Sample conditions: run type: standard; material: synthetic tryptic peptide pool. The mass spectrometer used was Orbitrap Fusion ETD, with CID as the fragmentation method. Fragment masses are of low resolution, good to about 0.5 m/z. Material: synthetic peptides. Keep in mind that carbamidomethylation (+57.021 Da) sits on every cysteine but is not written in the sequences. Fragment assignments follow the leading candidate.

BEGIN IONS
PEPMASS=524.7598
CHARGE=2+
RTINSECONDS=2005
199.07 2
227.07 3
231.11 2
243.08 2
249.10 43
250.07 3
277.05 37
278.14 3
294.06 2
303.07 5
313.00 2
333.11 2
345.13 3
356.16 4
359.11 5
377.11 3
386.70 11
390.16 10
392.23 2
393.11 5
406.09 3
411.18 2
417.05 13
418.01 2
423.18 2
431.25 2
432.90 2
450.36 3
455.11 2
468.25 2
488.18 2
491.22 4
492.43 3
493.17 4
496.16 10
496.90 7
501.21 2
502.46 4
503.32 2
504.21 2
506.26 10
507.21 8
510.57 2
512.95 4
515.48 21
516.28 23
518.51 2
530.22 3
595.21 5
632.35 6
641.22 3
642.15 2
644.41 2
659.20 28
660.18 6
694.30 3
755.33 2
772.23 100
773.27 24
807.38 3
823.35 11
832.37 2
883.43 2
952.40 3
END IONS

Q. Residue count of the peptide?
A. 8 amino acid residues.

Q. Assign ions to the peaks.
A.
- 303.07: y2
- 417.05: y3
- 530.22: y4
- 659.20: y5
- 772.23: y6
- 386.70: y6(2+)
- 277.05: b2
- 390.16: b3
- 632.35: b5
- 883.43: b7
- 641.22: y5-H2O
- 501.21: b4-H2O
- 249.10: a2
- 491.22: a4
- 515.48: precursor-H2O(2+)
- 418.01: y3 M+1
- 660.18: y5 M+1
- 773.27: y6 M+1

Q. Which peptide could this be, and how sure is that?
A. YIIELNHM(ox) [near certain, 99%]

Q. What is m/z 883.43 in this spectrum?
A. For m/z 883.43, the assignment is b7: the first 7 residues (YIIELNH), charge 1+.

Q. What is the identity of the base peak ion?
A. The ion y6 accounts for m/z 772.23: the last 6 residues (IELNHM), charge 1+.

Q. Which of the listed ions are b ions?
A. b2, b3, b5 and b7.

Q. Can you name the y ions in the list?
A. y2, y3, y4, y5 and y6.